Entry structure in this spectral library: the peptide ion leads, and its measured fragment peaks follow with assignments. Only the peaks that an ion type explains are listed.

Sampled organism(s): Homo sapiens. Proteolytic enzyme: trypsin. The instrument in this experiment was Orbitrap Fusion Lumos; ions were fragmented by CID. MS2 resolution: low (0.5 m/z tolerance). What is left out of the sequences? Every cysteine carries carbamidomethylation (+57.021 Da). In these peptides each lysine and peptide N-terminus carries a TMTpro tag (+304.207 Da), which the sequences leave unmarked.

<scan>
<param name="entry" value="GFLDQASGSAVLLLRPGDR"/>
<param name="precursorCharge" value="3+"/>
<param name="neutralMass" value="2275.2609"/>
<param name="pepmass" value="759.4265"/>
<mz_array>444.2 509.3 622.5 695.4 706.4 737.4 738.4 770.4 908.3 917.3 936.5 937.6 1023.7 1052.1</mz_array>
<intensity_array>13.0 8.2 7.4 6.1 30.7 41.5 11.5 10.1 8.2 39.6 8.3 4.6 6.1 100.0</intensity_array>
<assignment>"y4" "b2" "b3" "y6-H2O" "y14 2+" "b4" "b4 isotope" "y15 2+" "b15-H2O 2+" "b15 2+" "b6" "b6 isotope" "b7" "b18 2+"</assignment>
</scan>
Conf.: confident, 99%

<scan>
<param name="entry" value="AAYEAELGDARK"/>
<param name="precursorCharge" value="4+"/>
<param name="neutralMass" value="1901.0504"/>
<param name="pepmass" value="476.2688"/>
<mz_array>376.3 405.8 425.8 431.8 447.2 451.4 452.4 470.2 482.3 526.8 546.9 582.3 610.5 739.4 939.6</mz_array>
<intensity_array>4.0 49.6 100.0 8.6 11.4 26.2 3.6 14.4 35.3 62.3 27.1 29.4 10.0 19.1 6.5</intensity_array>
<assignment>"b1" "b5 2+" "y5 2+ or y9-H2O 3+" "y9 3+" "b2" "y1" "y1 isotope" "b6 2+" "y6 2+" "b7 2+" "y7 2+" "y8 2+ or a3" "b3" "b4" "b6"</assignment>
</scan>
Conf.: confident, 99%

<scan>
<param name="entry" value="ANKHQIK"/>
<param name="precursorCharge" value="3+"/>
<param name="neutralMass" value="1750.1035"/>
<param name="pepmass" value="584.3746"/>
<mz_array>376.3 451.3 452.3 461.8 490.3 530.4 564.4 565.3 578.6 594.5 631.4 650.9 675.5 688.5 692.6 693.4 829.5 830.4</mz_array>
<intensity_array>12.2 61.6 8.1 33.7 7.5 81.8 59.9 11.3 98.8 100.0 7.7 67.5 9.5 21.8 24.7 6.6 16.8 5.7</intensity_array>
<assignment>"b1" "y1" "y1 isotope" "b3 2+" "b2" "b4 2+" "y2" "y2 isotope" "parent-H2O 3+" "b5 2+" "y5 2+" "b6 2+" "y3-NH3" "y6 2+" "y3" "y3 isotope" "y4" "y4 isotope"</assignment>
</scan>
Conf.: confident, 99%

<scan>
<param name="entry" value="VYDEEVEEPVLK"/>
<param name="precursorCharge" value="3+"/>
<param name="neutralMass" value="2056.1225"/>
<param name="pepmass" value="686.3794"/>
<mz_array>380.8 445.4 451.4 452.2 520.3 559.4 564.6 565.4 584.8 649.4 663.5 697.9 747.3 760.6 761.5 804.0 811.5 889.6 940.4 1039.6 1040.6 1168.6 1169.6 1297.6 1298.7</mz_array>
<intensity_array>67.2 9.9 100.0 12.4 21.2 5.0 72.8 26.2 37.1 70.1 8.9 9.8 28.9 71.8 16.9 78.8 2.6 6.0 14.1 28.2 10.4 11.0 6.1 60.1 27.9</intensity_array>
<assignment>"y4 2+" "y5 2+" "y1" "y1 isotope" "b6 2+" "y7 2+" "y2" "y2 isotope" "b7 2+" "b8 2+" "y3" "b9 2+" "b10 2+" "y4" "y4 isotope" "b11 2+" "b4" "y5" "b5" "b6" "b6 isotope" "b7" "b7 isotope" "b8" "b8 isotope"</assignment>
</scan>
Conf.: confident, 99%

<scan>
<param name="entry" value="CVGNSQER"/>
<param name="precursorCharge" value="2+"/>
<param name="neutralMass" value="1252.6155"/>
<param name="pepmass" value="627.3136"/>
<mz_array>287.1 304.2 437.3 465.3 519.3 536.4 564.3 618.8 621.4 690.3 735.4 736.4 789.4 822.4 823.4 922.5 932.4 950.4 951.4 1051.5 1079.5</mz_array>
<intensity_array>4.9 4.9 6.0 33.9 10.3 9.5 38.0 100.0 14.6 27.9 34.0 5.6 35.3 23.5 4.1 4.9 8.3 30.7 5.2 4.8 73.6</intensity_array>
<assignment>"y2-NH3" "y2" "a1" "b1" "y4" "a2" "b2" "parent-H2O 2+" "b3" "y6" "b4" "b4 isotope" "y7" "b5" "b5 isotope" "a6" "b6-H2O" "b6" "b6 isotope" "a7" "b7"</assignment>
</scan>
Conf.: confident, 99%